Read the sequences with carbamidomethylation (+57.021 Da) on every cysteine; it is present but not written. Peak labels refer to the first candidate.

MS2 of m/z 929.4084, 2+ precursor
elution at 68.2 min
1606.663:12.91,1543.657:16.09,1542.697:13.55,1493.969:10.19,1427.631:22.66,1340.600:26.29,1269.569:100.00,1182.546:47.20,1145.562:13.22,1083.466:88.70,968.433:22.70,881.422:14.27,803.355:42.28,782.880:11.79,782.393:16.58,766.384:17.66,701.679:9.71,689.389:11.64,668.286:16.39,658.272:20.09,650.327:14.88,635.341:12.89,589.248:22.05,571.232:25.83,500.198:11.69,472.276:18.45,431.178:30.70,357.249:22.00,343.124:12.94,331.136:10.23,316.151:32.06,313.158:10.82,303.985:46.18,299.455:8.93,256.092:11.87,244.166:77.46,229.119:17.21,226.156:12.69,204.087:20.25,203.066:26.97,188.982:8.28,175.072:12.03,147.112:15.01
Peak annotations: [(147.112, "y1"), (244.166, "y2"), (357.249, "y3"), (472.276, "y4"), (635.341, "y5"), (766.384, "y6"), (968.433, "y8"), (1083.466, "y9"), (1182.546, "y10"), (1269.569, "y11"), (1340.600, "y12"), (1427.631, "y13"), (203.066, "b2"), (316.151, "b3"), (431.178, "b4"), (589.248, "b6"), (226.156, "y2-H2O"), (500.198, "b5-H2O"), (571.232, "b6-H2O"), (658.272, "b7-H2O"), (175.072, "a2"), (229.119, "internal DL")]
Best hit: SDLDSASVDSDMYDLPK
How sure: 99%
Modified residues: none
Theoretical neutral mass: 1856.7986 Da
Precursor mass error: +2.0 ppm
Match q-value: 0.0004
Protein: EMD protein (EMD, Q3SX08)
Neutral mass: 1856.802 Da
Peptide ends: one end was not made by the enzyme
Stretches of unproven order: S1-D2, S10-D11

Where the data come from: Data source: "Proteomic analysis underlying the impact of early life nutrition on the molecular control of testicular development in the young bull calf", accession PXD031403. Taxonomy: Bos taurus. Recorded for this sample: material: testes parenchyma. Proteolysis was carried out with trypsin. Instrument and fragmentation method: Q Exactive, HCD.